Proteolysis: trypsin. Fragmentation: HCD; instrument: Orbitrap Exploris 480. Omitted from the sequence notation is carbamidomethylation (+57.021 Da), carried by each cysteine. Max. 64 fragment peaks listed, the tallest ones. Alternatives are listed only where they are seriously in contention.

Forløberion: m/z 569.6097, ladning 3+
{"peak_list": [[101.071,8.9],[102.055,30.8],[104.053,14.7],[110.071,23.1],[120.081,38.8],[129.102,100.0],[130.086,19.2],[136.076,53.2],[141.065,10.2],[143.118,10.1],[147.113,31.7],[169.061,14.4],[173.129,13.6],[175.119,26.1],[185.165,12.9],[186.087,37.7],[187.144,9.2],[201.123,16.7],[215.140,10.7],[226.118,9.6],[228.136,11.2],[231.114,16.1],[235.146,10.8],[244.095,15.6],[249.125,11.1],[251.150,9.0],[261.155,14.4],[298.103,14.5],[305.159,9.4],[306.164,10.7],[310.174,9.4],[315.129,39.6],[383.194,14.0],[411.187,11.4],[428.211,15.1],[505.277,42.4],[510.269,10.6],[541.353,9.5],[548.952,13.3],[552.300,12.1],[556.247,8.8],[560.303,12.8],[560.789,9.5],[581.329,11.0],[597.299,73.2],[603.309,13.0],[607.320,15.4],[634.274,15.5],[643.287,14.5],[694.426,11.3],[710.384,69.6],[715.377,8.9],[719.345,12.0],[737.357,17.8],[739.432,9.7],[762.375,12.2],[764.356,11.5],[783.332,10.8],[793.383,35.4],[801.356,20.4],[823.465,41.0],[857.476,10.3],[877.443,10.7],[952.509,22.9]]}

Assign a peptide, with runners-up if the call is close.
HILNEEGLGTSYM(ox)AR
Probability correct: 0.99

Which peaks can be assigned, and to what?
102.055 is immonium E; 104.053 is immonium M; 110.071 is immonium H; 136.076 is immonium Y; 175.119 is y1; 251.150 is b2; 607.320 is b5; 643.287 is y5; 737.357 is y7-64; 793.383 is b7; 801.356 is y7
Probable second peptide in the scan: ANELISTYAR [z=2] - 186.087 is b2; 315.129 is b3; 428.211 is b4; 510.269 is y4; 597.299 is y5; 710.384 is y6; 823.465 is y7; 952.509 is y8